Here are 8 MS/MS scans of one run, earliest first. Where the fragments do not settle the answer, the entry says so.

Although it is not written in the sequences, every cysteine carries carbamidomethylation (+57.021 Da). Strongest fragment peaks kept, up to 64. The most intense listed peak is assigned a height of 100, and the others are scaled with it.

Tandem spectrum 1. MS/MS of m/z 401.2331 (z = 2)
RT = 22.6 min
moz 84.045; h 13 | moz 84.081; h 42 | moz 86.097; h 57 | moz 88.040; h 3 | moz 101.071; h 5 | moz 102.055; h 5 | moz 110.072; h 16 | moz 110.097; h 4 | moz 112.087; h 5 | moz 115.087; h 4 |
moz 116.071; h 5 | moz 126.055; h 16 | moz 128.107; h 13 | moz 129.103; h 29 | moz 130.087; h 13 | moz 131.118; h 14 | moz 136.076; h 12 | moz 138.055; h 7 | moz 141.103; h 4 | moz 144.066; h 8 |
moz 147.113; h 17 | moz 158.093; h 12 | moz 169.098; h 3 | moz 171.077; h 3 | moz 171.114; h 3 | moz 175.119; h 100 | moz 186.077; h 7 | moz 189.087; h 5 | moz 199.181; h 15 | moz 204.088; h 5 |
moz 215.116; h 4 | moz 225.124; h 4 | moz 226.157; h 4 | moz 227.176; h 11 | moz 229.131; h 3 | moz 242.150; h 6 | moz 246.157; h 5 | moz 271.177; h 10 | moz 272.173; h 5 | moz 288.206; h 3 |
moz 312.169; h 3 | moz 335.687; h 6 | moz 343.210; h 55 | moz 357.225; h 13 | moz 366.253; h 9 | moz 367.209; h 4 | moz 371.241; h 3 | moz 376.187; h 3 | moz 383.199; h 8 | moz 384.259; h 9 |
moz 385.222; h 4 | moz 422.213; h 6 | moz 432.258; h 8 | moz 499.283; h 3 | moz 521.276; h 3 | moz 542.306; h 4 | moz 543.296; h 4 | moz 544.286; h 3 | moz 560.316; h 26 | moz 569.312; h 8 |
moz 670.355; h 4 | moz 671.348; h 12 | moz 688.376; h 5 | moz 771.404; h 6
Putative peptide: LQQSVAR
ID confidence: 0.85
Alternatives: nothing close
Peak identities:
| m/z | ion |
|---|---|
| 175.119 | y1 +R |
| 246.157 | y2 +A |
| 432.258 | y4 +SV |
| 560.316 | y5 +Q |
| 688.376 | y6 +Q |
| 242.150 | b2 +LQ |
| 158.093 | y1-NH3 |
| 229.131 | y2-NH3 |
| 542.306 | y5-H2O |
| 543.296 | y5-NH3 |
| 671.348 | y6-NH3 |
| 335.687 | y6-H2O²⁺ |
| 225.124 | b2-NH3 |
| 84.045 | Q-NH3 immonium |
| 86.097 | L/I immonium |
| 101.071 | Q immonium |
| 112.087 | R-NH3 immonium |

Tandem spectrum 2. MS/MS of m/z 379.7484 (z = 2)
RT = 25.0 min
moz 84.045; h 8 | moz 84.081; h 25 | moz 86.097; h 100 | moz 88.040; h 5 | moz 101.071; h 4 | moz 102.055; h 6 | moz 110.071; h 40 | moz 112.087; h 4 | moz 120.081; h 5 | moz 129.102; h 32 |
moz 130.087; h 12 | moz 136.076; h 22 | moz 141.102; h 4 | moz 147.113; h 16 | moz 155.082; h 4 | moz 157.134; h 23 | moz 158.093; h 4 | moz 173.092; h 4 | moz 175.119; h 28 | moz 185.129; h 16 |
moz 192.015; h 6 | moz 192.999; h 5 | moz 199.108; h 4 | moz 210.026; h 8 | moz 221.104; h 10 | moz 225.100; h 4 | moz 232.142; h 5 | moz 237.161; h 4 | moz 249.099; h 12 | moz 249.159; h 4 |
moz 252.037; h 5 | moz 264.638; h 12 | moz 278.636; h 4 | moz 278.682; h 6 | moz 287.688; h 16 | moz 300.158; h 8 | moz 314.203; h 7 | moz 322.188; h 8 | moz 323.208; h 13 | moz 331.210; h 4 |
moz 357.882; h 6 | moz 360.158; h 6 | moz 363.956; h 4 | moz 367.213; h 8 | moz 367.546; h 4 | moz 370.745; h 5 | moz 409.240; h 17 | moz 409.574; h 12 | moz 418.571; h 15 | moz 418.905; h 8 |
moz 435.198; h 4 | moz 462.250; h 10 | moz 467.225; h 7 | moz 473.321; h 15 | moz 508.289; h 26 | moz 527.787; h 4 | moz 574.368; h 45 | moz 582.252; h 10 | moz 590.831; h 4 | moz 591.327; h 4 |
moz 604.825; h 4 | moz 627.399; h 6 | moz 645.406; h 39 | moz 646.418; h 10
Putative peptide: IATGLKR
ID confidence: 0.25
Alternatives: nothing close
Peak identities:
| m/z | ion |
|---|---|
| 175.119 | y1 +R |
| 473.321 | y4 +GLK |
| 237.161 | y4²⁺ |
| 574.368 | y5 +T |
| 287.688 | y5²⁺ |
| 645.406 | y6 +A |
| 323.208 | y6²⁺ |
| 185.129 | b2 +IA |
| 158.093 | y1-NH3 |
| 278.682 | y5-H2O²⁺ |
| 627.399 | y6-H2O |
| 314.203 | y6-H2O²⁺ |
| 157.134 | a2 |
| 370.745 | parent-H2O²⁺ |
| 155.082 | internal AT-H2O |
| 173.092 | internal AT |
| 84.081 | K-NH3 immonium |
| 86.097 | L/I immonium |
| 112.087 | R-NH3 immonium |

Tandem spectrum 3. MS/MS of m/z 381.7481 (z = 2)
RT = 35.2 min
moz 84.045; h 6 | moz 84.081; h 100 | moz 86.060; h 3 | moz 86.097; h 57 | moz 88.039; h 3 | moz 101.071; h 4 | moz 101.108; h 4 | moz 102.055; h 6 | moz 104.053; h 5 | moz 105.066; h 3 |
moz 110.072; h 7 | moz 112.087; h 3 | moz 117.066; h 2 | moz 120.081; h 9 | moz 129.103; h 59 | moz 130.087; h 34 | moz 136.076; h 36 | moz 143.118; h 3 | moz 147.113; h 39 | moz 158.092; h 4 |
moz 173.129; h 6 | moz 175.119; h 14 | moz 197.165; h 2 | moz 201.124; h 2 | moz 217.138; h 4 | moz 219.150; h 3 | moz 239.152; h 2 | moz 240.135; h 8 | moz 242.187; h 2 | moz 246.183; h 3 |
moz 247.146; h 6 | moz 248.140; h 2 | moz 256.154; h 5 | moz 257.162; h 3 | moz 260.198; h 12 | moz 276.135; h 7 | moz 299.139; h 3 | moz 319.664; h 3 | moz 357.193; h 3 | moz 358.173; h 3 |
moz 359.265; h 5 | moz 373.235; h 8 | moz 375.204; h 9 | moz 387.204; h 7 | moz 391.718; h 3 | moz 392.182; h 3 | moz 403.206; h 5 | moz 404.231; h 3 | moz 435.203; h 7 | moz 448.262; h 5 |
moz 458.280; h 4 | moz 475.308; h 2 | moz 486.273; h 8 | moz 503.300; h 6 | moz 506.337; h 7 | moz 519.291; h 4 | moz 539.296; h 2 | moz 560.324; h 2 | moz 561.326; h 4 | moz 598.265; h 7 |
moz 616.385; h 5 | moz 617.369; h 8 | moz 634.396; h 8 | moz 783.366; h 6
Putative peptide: KGALFVK
ID confidence: 0.25
Alternatives: nothing close
Peak identities:
| m/z | ion |
|---|---|
| 147.113 | y1 +K |
| 246.183 | y2 +V |
| 506.337 | y4 +LF |
| 634.396 | y6 +GA |
| 257.162 | b3 +KGA |
| 616.385 | b6 +LFV |
| 129.103 | y1-H2O |
| 130.087 | y1-NH3 |
| 617.369 | y6-NH3 |
| 239.152 | b3-H2O |
| 240.135 | b3-NH3 |
| 101.108 | a1 |
| 373.235 | parent-NH3²⁺ |
| 84.081 | K-NH3 immonium |
| 86.097 | L/I immonium |
| 120.081 | F immonium |

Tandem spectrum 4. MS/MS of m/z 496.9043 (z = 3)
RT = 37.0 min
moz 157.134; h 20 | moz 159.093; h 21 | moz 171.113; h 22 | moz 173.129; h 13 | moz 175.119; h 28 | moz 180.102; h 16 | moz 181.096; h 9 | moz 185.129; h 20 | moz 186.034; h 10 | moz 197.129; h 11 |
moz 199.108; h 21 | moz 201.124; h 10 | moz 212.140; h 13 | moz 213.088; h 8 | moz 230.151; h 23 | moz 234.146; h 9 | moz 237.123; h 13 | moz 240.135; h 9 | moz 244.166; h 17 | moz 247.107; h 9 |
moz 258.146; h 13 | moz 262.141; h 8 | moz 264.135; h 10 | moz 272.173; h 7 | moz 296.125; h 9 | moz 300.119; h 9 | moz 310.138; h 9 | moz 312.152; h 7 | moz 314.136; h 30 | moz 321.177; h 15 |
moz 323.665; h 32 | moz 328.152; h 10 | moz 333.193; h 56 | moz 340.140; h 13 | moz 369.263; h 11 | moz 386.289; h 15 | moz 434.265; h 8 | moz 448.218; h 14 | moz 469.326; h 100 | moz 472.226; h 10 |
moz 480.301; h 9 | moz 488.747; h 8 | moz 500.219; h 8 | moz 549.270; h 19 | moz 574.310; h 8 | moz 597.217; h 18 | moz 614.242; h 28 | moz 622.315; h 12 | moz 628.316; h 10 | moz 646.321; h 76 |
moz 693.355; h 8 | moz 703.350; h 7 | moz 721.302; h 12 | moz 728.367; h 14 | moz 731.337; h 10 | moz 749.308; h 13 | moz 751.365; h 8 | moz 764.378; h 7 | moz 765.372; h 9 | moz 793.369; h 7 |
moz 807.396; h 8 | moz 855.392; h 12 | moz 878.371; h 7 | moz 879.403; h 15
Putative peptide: TKPTENGDPTDWK
ID confidence: 0.95
Alternatives: nothing close
Peak identities:
| m/z | ion |
|---|---|
| 333.193 | y2 +WK |
| 448.218 | y3 +D |
| 549.270 | y4 +T |
| 646.321 | y5 +P |
| 323.665 | y5²⁺ |
| 230.151 | b2 +TK |
| 728.367 | b7 |
| 628.316 | y5-H2O |
| 212.140 | b2-H2O |
| 296.125 | internal DPT-H2O |
| 314.136 | internal DPT |
| 328.152 | internal PTE |
| 500.219 | internal PTDW |
| 614.242 | internal PTENGD |
| 159.093 | W immonium |

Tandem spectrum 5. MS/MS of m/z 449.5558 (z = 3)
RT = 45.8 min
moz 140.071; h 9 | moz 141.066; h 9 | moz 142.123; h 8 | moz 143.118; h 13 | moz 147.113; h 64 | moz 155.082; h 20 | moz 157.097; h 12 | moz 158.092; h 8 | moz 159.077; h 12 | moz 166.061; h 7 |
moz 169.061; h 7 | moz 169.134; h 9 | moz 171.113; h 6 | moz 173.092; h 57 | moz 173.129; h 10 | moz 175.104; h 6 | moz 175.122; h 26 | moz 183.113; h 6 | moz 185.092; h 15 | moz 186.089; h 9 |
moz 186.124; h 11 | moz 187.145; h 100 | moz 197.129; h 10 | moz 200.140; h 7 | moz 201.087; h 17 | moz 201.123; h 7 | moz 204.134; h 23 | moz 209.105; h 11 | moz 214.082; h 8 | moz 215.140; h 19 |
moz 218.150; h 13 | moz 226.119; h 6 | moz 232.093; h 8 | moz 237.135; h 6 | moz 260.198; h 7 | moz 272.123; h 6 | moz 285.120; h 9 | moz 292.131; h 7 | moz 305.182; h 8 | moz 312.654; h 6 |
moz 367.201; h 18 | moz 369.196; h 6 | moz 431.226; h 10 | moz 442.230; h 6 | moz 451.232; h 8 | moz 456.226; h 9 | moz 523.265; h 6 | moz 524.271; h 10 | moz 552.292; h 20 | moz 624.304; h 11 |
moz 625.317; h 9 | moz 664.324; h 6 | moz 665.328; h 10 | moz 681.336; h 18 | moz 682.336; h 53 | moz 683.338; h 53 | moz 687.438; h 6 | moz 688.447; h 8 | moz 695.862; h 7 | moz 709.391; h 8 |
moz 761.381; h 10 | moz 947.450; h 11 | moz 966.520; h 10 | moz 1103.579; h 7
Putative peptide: ITGQDAGAHFAMK
ID confidence: 0.35
Alternatives: nothing close
Peak identities:
| m/z | ion |
|---|---|
| 147.113 | y1 +K |
| 761.381 | y7 |
| 947.450 | y9 +DA |
| 215.140 | b2 +IT |
| 197.129 | b2-H2O |
| 187.145 | a2 |

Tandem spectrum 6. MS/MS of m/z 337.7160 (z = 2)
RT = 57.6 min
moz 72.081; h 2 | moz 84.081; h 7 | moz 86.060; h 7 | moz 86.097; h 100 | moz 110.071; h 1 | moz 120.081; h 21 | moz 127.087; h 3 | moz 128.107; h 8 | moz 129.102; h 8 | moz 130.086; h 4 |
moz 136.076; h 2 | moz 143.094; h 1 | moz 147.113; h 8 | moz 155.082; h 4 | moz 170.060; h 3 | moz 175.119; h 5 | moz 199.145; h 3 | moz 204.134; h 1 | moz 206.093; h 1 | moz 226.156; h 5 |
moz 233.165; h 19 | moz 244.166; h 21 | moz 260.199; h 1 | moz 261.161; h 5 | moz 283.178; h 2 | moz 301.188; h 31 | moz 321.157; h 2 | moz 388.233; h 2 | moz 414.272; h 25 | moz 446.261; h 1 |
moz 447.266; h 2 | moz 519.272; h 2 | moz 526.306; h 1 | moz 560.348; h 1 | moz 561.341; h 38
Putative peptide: ITKAGGK
ID confidence: 0.50
Alternatives: nothing close
Peak identities:
| m/z | ion |
|---|---|
| 147.113 | y1 +K |
| 204.134 | y2 +G |
| 561.341 | y6 |
| 414.272 | b4 |
| 129.102 | y1-H2O |
| 130.086 | y1-NH3 |
| 283.178 | internal TKA-H2O |
| 301.188 | internal TKA |
| 84.081 | K-NH3 immonium |
| 86.097 | L/I immonium |

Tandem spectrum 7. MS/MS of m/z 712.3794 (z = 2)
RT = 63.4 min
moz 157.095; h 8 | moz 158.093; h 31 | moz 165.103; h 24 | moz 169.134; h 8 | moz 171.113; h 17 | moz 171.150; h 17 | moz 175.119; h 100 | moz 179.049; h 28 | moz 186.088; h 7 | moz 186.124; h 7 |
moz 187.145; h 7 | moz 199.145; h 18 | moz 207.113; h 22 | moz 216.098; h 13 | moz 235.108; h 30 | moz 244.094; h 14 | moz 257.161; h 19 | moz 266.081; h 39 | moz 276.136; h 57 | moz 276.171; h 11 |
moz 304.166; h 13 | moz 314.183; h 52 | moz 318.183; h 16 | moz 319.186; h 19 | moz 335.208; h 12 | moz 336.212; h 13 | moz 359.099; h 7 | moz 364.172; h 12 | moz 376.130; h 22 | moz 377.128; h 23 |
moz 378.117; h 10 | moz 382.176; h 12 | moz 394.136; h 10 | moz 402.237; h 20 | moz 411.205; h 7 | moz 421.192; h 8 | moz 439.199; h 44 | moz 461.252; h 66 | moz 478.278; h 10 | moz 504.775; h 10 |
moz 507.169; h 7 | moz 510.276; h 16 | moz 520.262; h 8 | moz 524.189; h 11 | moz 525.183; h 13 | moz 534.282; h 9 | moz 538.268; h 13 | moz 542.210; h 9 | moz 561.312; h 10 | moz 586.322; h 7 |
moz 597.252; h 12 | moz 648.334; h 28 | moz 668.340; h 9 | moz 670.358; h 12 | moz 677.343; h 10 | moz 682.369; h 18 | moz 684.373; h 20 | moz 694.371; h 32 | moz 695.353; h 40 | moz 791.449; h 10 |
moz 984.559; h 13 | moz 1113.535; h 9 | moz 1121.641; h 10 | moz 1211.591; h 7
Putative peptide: no confident match

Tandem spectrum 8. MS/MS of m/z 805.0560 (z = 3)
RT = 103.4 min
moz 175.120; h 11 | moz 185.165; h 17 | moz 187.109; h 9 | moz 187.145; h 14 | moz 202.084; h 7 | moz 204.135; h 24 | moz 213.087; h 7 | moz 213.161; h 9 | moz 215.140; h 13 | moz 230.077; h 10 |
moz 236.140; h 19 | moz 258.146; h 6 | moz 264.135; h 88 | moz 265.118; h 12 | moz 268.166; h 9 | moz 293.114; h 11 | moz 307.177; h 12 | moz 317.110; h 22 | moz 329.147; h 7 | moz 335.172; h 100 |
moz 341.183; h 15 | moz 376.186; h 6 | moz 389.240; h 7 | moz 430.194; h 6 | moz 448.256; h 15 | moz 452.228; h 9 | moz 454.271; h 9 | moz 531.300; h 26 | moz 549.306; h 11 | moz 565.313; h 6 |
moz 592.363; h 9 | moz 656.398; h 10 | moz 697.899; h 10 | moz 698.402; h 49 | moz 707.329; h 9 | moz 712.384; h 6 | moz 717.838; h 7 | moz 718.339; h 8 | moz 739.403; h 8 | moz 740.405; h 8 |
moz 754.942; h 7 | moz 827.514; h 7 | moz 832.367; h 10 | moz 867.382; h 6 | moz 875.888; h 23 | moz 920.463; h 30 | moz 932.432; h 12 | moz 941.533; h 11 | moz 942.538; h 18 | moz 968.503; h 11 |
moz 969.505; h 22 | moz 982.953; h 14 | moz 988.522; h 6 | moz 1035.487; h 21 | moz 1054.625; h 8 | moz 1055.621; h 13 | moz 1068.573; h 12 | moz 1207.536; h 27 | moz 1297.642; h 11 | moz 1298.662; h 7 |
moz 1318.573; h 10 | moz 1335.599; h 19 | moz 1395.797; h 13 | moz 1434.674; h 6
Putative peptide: no reliable match

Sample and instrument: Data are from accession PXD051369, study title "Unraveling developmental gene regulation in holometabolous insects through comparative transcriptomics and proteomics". Species of origin: Bombyx mori. Sample conditions: material: whole animal; time: pupa, day 3 post-pupation; stage: pupa. Protein cleavage by trypsin. Fragmentation by HCD; spectra measured on Orbitrap Exploris 480.